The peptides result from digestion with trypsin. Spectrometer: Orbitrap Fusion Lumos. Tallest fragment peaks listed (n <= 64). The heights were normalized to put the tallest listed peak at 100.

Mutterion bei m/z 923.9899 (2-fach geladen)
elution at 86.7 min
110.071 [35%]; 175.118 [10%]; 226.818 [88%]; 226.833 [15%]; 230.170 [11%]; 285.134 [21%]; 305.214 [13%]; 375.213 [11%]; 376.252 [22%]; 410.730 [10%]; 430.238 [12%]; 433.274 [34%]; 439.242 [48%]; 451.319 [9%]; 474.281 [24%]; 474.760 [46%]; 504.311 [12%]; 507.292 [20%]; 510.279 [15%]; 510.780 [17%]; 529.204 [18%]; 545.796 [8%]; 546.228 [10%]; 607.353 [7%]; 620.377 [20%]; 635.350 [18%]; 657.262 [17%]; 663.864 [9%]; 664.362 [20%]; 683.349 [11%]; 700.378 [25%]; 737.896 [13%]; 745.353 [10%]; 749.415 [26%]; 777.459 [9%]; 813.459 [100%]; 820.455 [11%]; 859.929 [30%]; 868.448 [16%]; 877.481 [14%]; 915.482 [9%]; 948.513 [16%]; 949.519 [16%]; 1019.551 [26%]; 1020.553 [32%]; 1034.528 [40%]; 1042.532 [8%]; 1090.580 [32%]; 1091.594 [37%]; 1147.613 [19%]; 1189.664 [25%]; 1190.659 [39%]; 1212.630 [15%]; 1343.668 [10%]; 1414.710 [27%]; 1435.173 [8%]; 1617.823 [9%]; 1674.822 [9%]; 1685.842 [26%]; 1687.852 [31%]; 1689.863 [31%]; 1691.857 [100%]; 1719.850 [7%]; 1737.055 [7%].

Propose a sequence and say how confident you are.
1. [+304.2071]-QAMGLNDLPEWLR, very high

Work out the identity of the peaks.
813.459 y6 | 1034.528 b7 | 433.274 b1 | 1414.710 y12 | 700.378 y5 | 474.281 y3 | 1147.613 b8 | 635.350 b3 | 1212.630 y10 | 305.214 tag ion | 504.311 b2 | 683.349 y5-NH3 | 1343.668 y11 | 175.118 y1 | 915.482 p-NH3^2 | 1042.532 y8 | 607.353 a3

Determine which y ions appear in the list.
y1, y3, y5, y6, y8, y10, y11 and y12.

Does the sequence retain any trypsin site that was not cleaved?
Zero missed sites.